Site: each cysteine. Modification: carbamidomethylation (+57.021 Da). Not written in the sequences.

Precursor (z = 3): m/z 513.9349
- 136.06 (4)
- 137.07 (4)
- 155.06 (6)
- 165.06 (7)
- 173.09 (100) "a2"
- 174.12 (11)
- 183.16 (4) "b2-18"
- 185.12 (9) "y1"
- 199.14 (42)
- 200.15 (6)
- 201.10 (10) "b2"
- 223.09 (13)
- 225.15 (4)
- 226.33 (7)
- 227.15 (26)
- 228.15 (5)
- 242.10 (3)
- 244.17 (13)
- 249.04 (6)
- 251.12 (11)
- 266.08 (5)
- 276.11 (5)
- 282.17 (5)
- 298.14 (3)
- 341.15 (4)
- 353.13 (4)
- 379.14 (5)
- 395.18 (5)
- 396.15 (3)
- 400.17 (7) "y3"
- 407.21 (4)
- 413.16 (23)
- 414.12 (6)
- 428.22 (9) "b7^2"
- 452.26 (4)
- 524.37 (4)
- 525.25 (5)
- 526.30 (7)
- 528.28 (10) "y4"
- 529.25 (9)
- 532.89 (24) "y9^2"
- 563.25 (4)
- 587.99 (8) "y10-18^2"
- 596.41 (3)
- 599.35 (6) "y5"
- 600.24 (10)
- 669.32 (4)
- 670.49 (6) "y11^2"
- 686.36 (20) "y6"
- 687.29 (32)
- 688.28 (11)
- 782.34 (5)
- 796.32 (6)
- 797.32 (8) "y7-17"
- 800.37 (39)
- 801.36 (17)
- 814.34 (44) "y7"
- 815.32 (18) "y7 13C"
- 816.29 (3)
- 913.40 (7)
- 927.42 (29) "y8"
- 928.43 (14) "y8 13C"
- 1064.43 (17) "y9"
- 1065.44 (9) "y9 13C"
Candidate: SIFQHIQSAQSQR[Label:13C(6)15N(4)]
Reliability: 99%
PTMs: a heavy SILAC label on R13 | Molecular formula: C59[13C]6H104N18[15N]4O21 | Calculated mass: 1538.7829 Da | Precursor mass error: -0.0 ppm | Bond coverage: 9 of 12 | From protein: Thyroid hormone receptor-associated protein 3 (THRAP3, Q9Y2W1) | Position in protein: 609-621 | Species: Homo sapiens | Order taken from the database: S1-I2, F3-Q4, S11-Q12

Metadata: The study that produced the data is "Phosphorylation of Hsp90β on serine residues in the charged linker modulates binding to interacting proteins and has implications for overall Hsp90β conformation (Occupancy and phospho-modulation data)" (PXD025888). The sample was prepared from Homo sapiens. The experiment used Orbitrap Fusion as its mass spectrometer. Fragment masses are of low resolution, good to about 0.5 m/z.